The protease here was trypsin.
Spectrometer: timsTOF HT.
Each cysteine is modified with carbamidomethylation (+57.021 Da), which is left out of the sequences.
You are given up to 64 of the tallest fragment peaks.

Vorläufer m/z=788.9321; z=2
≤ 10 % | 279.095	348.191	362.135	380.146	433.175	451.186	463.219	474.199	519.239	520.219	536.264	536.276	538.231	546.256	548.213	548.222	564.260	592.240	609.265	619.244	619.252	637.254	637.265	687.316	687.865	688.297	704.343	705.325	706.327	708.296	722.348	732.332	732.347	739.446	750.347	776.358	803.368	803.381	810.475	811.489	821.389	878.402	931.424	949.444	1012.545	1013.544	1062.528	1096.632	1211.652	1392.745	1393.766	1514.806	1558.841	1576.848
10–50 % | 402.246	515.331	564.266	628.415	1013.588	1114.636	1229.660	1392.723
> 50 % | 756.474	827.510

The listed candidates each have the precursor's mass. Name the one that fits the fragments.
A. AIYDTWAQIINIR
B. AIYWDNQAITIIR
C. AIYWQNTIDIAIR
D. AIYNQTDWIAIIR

Candidate A.

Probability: 0.99
Marked peaks: 402.25 is y(3); 515.33 is y(4); 628.42 is y(5); 756.47 is y(6); 827.51 is y(7); 1013.59 is y(8); 1114.64 is y(9); 1229.66 is y(10); 1392.72 is y(11); 348.19 is b(3); 463.22 is b(4); 564.27 is b(5); 750.35 is b(6); 821.39 is b(7); 949.44 is b(8); 1062.53 is b(9); 739.45 is y(6)-NH3; 810.48 is y(7)-NH3; 1096.63 is y(9)-H2O; 1211.65 is y(10)-H2O; 687.87 is y(11)-H2O 2+; 546.26 is b(5)-H2O; 732.33 is b(6)-H2O; 803.37 is b(7)-H2O; 931.42 is b(8)-H2O; 536.28 is a(5); 722.35 is a(6); 1576.85 is precursor; 279.10 is internal YD; 362.14 is internal YDT-H2O; 380.15 is internal YDT; 474.20 is internal DTWA